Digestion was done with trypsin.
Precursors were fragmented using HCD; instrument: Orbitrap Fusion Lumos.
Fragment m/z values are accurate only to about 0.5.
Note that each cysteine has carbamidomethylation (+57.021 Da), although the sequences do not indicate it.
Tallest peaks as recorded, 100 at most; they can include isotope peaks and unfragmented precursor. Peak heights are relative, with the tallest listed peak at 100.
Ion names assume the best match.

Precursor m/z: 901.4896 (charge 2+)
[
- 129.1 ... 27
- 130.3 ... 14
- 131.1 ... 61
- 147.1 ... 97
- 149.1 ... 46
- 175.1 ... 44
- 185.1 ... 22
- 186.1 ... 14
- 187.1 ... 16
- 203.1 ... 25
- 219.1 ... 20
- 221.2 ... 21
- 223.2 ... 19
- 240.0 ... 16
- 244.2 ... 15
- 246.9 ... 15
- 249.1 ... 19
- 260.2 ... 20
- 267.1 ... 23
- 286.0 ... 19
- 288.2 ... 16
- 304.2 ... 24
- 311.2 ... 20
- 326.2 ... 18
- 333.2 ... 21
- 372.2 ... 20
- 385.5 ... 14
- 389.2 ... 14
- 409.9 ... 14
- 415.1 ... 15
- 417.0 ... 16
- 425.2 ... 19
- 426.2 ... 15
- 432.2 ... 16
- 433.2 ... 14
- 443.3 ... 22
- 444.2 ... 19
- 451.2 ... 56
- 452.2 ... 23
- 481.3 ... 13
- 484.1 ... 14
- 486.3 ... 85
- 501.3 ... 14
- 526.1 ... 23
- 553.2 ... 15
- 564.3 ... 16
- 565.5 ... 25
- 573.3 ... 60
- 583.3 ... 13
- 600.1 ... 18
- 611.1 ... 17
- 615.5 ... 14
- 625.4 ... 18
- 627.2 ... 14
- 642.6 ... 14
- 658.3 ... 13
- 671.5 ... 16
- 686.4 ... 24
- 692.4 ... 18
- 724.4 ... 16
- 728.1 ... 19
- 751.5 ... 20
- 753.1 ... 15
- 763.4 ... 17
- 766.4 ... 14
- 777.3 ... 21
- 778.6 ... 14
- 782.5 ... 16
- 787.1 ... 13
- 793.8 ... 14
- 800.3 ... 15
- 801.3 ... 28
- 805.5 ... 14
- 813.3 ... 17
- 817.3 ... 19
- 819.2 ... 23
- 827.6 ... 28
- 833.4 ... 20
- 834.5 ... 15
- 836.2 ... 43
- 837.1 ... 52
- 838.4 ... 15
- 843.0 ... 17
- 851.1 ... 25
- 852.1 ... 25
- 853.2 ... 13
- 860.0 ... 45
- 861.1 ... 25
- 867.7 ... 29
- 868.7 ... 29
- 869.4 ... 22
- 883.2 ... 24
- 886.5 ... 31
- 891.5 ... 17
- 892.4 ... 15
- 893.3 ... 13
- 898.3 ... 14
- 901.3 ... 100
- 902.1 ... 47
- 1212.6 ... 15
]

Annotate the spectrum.
147.1 y1 +K; 260.2 y2 +L; 389.2 y3 +E; 486.3 y4 +P; 573.3 y5 +S; 686.4 y6 +L; 886.5 y8 +SL; 372.2 b4; 443.3 b5 +A; 129.1 y1-H2O; 782.5 y7-NH3; 425.2 b5-H2O; 131.1 a2; 1212.6 y12 or b13-NH3

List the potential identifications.
1. ASVNAM[+15.9949]VGGLSLLSPELK	99%